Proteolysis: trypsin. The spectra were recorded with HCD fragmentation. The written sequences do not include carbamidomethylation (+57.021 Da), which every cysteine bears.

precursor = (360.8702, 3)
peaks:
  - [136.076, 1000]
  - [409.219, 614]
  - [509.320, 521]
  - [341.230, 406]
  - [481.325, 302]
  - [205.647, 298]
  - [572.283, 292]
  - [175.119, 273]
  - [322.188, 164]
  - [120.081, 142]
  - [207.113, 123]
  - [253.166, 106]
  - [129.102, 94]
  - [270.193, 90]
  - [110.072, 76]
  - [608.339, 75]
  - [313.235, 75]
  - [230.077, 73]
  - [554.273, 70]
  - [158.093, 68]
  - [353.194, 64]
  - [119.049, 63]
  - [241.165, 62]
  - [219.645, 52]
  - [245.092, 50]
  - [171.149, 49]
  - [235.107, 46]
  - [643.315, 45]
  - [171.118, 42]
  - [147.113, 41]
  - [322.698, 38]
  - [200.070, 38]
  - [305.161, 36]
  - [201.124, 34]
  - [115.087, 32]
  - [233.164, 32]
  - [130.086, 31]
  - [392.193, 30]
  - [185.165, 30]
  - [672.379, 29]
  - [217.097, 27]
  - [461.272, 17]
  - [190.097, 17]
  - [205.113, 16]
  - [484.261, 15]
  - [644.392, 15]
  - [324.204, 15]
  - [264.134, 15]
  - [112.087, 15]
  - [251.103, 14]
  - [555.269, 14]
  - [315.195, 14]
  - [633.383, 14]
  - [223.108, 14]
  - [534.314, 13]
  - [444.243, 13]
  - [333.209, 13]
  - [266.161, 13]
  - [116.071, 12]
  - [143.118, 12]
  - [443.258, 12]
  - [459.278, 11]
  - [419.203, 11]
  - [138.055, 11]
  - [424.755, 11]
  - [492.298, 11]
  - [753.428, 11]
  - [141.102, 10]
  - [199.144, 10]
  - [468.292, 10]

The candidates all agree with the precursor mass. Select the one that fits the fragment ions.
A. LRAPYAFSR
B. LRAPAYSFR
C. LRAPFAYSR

B. The b and y ion matches total 10 for A, 13 for B and 7 for C.

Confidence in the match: almost certain
Peak annotations: 175.12 -> y1+, 322.19 -> y2+, 409.22 -> y3+, 205.11 -> y3++, 572.28 -> y4+, 643.32 -> y5+, 484.26 -> y8++, 270.19 -> b2+, 341.23 -> b3+, 171.12 -> b3++, 219.65 -> b4++, 509.32 -> b5+, 672.38 -> b6+, 158.09 -> y1-NH3+, 305.16 -> y2-NH3+, 392.19 -> y3-NH3+, 554.27 -> y4-H2O+, 253.17 -> b2-NH3+, 324.20 -> b3-NH3+, 492.30 -> b5-NH3+, 313.24 -> a3+, 481.33 -> a5+, 644.39 -> a6+, 207.11 -> internal AY-CO, 223.11 -> internal YS-CO, 235.11 -> internal AY, 251.10 -> internal YS, 112.09 -> immonium R-NH3, 120.08 -> immonium F, 136.08 -> immonium Y